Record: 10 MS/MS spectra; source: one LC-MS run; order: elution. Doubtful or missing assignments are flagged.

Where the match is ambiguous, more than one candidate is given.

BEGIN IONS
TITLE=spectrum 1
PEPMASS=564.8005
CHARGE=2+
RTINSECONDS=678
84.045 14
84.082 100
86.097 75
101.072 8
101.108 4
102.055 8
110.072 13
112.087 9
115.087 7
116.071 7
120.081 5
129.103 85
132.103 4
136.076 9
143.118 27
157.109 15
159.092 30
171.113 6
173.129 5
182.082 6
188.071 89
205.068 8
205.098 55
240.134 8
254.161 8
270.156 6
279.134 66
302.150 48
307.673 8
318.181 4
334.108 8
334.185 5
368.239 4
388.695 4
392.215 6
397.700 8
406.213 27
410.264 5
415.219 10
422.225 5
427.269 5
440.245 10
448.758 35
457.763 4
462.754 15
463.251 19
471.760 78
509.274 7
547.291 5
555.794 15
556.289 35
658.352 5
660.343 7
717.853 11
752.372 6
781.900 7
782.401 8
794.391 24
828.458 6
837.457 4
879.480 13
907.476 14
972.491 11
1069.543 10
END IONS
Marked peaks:
| m/z | ion |
|---|---|
| 86.097 | immonium L/I |
| 205.098 | y1 |
| 556.289 | precursor-NH3²⁺ |
| 159.092 | immonium W |
| 406.213 | b7²⁺ |
| 794.391 | b7-NH3 |
| 555.794 | precursor-H2O²⁺ |
| 462.754 | b8²⁺ |
| 84.045 | immonium E-H2O |
| 907.476 | b8-NH3 |
| 972.491 | y8 |
| 112.087 | immonium R-NH3 |
| 102.055 | immonium E |
| 254.161 | b2 |
| 101.072 | immonium Q |
| 397.700 | b7-NH3²⁺ |
| 270.156 | b4²⁺ |
| 334.185 | b5²⁺ |
| 410.264 | b3 |
| 318.181 | y2 |
Interpretation: RPREQSGIW (confidence 0.99)

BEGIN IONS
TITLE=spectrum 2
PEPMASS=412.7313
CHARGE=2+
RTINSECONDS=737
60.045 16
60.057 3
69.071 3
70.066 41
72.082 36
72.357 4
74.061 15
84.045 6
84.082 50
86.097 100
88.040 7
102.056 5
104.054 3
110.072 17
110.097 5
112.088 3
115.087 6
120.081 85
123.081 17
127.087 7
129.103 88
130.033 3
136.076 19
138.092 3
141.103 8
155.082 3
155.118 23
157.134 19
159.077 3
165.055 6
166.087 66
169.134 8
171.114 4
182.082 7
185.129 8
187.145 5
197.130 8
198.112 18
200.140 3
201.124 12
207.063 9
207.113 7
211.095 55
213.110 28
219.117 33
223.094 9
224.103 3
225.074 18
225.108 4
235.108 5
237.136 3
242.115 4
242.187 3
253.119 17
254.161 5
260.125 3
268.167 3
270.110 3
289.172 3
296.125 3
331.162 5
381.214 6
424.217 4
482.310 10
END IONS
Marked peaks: none
Interpretation: no confident match

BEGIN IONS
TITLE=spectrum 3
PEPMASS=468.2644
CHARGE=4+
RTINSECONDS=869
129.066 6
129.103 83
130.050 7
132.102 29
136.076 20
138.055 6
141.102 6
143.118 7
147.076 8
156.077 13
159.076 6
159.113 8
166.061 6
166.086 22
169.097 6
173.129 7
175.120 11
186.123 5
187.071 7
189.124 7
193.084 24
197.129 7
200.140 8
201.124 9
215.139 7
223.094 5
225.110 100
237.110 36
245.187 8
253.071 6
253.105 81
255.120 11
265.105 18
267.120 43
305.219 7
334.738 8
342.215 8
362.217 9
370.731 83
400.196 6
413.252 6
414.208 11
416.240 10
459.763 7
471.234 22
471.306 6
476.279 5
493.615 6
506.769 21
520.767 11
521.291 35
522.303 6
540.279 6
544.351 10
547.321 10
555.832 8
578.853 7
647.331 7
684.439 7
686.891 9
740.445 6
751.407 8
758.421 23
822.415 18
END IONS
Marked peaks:
| m/z | ion |
|---|---|
| 370.731 | b6²⁺ |
| 132.102 | y1 |
| 547.321 | b10²⁺ |
| 362.217 | b6-NH3²⁺ |
| 245.187 | y2 |
| 493.615 | b14³⁺ |
| 476.279 | b8²⁺ |
Interpretation: RIRAKDPNAAKADAM(ox)LL (confidence 0.90)

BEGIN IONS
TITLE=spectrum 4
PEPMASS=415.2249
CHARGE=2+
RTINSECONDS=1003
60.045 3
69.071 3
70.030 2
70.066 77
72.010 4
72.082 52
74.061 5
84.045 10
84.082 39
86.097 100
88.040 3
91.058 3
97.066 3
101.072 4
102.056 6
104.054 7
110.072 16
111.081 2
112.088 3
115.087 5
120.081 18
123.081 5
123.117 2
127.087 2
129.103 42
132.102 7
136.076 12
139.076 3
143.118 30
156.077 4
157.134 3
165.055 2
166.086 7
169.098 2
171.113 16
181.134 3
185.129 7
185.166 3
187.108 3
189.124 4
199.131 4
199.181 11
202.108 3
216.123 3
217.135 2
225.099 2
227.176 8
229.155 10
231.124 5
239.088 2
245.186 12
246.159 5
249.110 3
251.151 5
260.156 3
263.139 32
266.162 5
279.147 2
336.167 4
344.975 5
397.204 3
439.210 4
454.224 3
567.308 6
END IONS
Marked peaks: none
Interpretation: unknown

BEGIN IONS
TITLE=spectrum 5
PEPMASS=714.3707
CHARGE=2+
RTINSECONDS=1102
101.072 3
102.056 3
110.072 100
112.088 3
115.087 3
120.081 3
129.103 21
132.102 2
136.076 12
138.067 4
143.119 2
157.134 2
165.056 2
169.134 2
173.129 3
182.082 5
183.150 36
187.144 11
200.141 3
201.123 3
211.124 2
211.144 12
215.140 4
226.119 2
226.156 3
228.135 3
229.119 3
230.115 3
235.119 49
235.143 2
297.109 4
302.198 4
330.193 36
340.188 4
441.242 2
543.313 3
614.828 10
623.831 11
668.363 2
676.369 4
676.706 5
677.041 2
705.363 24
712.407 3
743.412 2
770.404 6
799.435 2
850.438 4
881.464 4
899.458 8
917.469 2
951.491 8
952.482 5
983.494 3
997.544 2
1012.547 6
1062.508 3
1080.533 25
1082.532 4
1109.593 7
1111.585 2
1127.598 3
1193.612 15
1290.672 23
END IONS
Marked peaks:
| m/z | ion |
|---|---|
| 110.072 | immonium H |
| 235.119 | b2 |
| 183.150 | internal-PI-CO |
| 330.193 | b3-H2O |
| 1080.533 | y9 |
| 705.363 | precursor-H2O²⁺ |
| 1290.672 | y11 |
| 1193.612 | y10 |
| 211.144 | internal-PI |
| 136.076 | immonium Y |
| 623.831 | b11²⁺ |
| 614.828 | b11-H2O²⁺ |
| 951.491 | y8 |
| 182.082 | y1 |
| 297.109 | y2 |
| 340.188 | internal-PIE |
| 850.438 | y7 |
| 201.123 | internal-LD-CO |
| 102.056 | immonium E |
| 200.141 | internal-NL-CO |
| 229.119 | internal-LD |
| 112.088 | immonium R-NH3 |
| 228.135 | internal-NL |
Interpretation: HPIETARVNLDY (confidence 0.99)

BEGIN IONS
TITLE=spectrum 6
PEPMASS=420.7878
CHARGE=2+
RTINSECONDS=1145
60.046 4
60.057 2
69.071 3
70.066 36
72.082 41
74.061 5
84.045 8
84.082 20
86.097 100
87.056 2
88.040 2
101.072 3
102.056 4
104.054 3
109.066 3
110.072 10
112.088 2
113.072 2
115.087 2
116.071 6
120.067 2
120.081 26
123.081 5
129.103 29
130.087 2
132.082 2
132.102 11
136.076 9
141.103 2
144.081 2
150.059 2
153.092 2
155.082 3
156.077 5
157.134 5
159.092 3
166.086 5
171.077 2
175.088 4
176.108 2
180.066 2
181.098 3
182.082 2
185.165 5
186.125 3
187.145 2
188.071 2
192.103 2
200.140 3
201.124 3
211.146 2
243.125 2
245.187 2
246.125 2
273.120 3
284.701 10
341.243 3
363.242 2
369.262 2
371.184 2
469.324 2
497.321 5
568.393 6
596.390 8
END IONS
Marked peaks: none
Interpretation: none found

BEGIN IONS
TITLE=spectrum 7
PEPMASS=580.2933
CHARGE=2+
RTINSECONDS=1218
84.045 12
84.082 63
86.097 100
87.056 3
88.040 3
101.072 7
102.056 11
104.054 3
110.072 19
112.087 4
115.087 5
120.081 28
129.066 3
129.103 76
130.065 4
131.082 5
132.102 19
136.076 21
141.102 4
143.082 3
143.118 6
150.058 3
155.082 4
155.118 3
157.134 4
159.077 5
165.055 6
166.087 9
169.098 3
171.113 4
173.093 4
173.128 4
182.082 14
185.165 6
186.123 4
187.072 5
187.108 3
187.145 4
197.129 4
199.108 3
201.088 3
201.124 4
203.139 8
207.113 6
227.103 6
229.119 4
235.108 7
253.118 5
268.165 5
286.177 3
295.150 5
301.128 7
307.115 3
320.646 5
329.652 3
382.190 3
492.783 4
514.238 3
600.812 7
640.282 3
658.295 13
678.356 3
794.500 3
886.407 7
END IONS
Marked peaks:
| m/z | ion |
|---|---|
| 86.097 | immonium L/I |
| 136.076 | immonium Y |
| 110.072 | immonium H |
| 132.102 | y1 |
| 658.295 | b6 |
| 203.139 | y2 |
| 886.407 | b8 |
| 301.128 | b2 |
| 320.646 | b6-H2O²⁺ |
| 640.282 | b6-H2O |
| 382.190 | b3-H2O |
| 514.238 | b4 |
| 88.040 | immonium D |
| 329.652 | b6²⁺ |
| 87.056 | immonium N |
Interpretation: HYVNSGIDAAL (confidence 0.90)

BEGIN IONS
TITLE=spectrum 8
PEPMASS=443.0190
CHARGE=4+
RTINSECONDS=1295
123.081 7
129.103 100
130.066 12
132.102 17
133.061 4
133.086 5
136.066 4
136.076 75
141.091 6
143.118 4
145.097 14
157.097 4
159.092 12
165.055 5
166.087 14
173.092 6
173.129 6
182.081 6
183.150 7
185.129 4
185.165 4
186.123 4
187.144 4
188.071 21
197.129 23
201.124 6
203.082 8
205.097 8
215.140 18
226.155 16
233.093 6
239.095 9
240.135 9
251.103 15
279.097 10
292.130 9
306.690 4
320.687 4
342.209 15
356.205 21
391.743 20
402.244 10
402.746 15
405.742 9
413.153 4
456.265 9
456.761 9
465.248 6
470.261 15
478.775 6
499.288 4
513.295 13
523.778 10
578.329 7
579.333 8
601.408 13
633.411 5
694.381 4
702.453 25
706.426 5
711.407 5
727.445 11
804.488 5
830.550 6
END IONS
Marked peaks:
| m/z | ion |
|---|---|
| 702.453 | y6 |
| 356.205 | b8²⁺ |
| 132.102 | y1 |
| 470.261 | b10²⁺ |
| 601.408 | y5 |
| 405.742 | b9²⁺ |
| 830.550 | y7 |
| 711.407 | b8 |
| 320.687 | b7²⁺ |
| 694.381 | b8-NH3 |
Interpretation: RGRAAGAAVEKTVRTIL (confidence 0.90)

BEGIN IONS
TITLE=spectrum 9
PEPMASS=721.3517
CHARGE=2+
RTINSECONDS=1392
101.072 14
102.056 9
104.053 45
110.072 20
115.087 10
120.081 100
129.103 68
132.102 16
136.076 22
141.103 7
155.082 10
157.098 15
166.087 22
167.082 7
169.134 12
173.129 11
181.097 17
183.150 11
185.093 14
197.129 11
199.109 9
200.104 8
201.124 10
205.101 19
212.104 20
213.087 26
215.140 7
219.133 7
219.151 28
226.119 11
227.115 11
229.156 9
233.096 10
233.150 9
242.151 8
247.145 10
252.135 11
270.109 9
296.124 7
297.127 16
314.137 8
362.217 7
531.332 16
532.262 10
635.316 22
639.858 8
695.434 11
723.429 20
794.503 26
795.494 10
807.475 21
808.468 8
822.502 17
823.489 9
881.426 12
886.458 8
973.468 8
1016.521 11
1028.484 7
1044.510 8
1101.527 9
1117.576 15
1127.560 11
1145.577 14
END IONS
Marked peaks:
| m/z | ion |
|---|---|
| 120.081 | immonium F |
| 104.053 | immonium M |
| 219.151 | a2 |
| 166.087 | y1 |
| 297.127 | y2 |
| 1117.576 | a11 |
| 1145.577 | b11 |
| 1127.560 | b11-H2O |
| 532.262 | y10-H2O²⁺ |
| 247.145 | b2 |
| 1044.510 | b10 |
| 886.458 | b8 |
Interpretation: VFNTRGPNSATMF (confidence 0.90)

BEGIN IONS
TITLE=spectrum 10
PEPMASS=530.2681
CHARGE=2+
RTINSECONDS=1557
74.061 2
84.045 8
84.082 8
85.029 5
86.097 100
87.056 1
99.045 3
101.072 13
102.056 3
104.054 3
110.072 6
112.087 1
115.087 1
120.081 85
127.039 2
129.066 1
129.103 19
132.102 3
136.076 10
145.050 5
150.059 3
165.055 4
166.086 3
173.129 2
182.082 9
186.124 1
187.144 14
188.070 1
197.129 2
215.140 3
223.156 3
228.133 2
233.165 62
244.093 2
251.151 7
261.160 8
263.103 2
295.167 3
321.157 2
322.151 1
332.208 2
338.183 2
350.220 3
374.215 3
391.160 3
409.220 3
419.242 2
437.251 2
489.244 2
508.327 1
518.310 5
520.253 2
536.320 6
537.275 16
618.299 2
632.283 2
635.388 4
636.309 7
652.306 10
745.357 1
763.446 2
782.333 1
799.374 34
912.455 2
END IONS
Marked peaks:
| m/z | ion |
|---|---|
| 86.097 | immonium L/I |
| 120.081 | immonium F |
| 233.165 | a2 |
| 799.374 | y6 |
| 537.275 | y4 |
| 101.072 | immonium Q |
| 652.306 | y5 |
| 136.076 | immonium Y |
| 182.082 | y1 |
| 261.160 | b2 |
| 84.045 | immonium Q-NH3 |
| 391.160 | internal-FDQ |
| 409.220 | y3 |
| 263.103 | internal-FD |
| 321.157 | y2-NH3 |
| 912.455 | y7 |
| 244.093 | internal-DQ |
| 520.253 | y4-NH3 |
| 338.183 | y2 |
| 112.087 | immonium R-NH3 |
Interpretation: FIFDQARY (confidence 0.99)

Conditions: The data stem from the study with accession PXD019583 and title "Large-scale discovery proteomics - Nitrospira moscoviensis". organism=Nitrospira moscoviensis. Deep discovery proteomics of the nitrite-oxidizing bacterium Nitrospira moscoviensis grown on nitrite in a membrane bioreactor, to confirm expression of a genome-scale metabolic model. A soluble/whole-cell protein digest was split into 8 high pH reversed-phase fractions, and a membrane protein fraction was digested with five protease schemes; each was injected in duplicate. Experimental condition: strain: M-1; genome: NZ_CP011801.1; material: cells; medium: NOB mineral salts medium with nitrite; setting: membrane bioreactor, steady state; extract: membrane protein fraction (DDM solubilised). Proteins were subjected to digestion with chymotrypsin. Recorded on Q Exactive.